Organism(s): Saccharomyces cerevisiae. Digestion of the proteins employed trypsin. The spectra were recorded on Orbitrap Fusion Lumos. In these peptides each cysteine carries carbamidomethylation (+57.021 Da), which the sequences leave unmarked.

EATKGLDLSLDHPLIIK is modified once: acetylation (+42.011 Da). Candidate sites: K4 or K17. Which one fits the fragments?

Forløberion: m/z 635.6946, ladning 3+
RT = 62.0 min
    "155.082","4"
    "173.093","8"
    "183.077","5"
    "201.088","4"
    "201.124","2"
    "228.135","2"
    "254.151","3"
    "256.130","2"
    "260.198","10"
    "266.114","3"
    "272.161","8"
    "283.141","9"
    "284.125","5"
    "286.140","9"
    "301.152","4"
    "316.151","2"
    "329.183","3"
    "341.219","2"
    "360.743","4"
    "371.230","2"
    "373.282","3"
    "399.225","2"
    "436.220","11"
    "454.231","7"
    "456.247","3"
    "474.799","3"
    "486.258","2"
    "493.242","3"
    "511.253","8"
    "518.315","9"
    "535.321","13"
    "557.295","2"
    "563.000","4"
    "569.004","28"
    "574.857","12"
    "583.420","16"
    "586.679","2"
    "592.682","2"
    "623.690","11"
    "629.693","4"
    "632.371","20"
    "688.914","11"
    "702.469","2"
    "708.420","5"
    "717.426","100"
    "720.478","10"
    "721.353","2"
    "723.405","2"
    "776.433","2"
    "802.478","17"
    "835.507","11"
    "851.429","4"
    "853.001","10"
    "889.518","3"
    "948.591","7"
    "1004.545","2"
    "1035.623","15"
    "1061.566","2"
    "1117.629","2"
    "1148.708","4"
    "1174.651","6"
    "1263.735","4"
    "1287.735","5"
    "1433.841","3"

For y(5) at 583.420, y(11)^2 at 632.371 and y(13)^2 at 717.426, K4 gives a match and placement on K17 gives none. K4 is the modified position, so the peptide reads EATK(ac)GLDLSLDHPLIIK.

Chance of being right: 90%
Assigned peaks:
- y(13)^2, 717.426
- y(15)^3, 569.004
- y(11)^2, 632.371
- y(14)^2, 802.478
- y(5), 583.420
- y(9), 1035.623
- y(14)^3, 535.321
- y(10)^2, 574.857
- y(7), 835.507
- y(12)^2, 688.914
- y(15)^2, 853.001
- y(6), 720.478
- y(2), 260.198
- int(GLD), 286.140
- y(9)^2, 518.315
- int(TK(ac)), 272.161
- a(2), 173.093
- b(5)-H2O, 511.253
- y(8), 948.591
- b(4)-H2O, 454.231
- y(13)-H2O^2, 708.420
- b(3)-H2O, 284.125
- b(2)-H2O, 183.077
- y(11), 1263.735
- b(2), 201.088
- parent-H2O^3, 629.693
- y(6)^2, 360.743
- y(10), 1148.708
- int(TK(ac)G), 329.183
- y(3), 373.282
- int(TK(ac)-H2O), 254.151
- int(K(ac)GLD), 456.247
- y(13), 1433.841
- y(8)^2, 474.799
- int(LS), 201.124
- int(K(ac)G), 228.135
- y(16)^3, 592.682
- int(GLDL), 399.225
- int(K(ac)GL), 341.219
- b(5)-H2O^2, 256.130
- int(DLS), 316.151